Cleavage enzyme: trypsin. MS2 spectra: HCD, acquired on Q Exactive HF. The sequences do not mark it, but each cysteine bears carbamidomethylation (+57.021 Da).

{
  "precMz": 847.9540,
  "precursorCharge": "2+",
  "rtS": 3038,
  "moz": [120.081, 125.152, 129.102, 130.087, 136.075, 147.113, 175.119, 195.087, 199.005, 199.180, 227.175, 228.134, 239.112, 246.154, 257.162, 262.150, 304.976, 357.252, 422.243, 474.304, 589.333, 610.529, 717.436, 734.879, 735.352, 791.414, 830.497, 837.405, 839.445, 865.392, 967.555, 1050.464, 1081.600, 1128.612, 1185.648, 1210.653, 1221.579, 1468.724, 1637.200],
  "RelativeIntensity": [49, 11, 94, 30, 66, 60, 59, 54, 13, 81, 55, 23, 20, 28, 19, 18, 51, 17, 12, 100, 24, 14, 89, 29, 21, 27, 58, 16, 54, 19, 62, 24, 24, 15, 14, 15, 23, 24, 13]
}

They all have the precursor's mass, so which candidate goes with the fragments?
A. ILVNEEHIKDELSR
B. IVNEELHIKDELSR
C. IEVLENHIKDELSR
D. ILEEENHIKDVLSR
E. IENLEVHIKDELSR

Result: D, ILEEENHIKDVLSR. The counts of b and y ions that match are 6 for A, 3 for B, 3 for C, 14 for D and 3 for E.

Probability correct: 0.99
Fragment annotation: 474.304 y4, 717.436 y6, 199.180 a2, 967.555 y8, 175.119 y1, 830.497 y7, 227.175 b2, 839.445 parent-NH3 2+, 734.879 y12 2+, 791.414 y13 2+, 1468.724 y12, 1081.600 y9, 589.333 y5, 865.392 b7, 262.150 y2, 837.405 a7, 1210.653 y10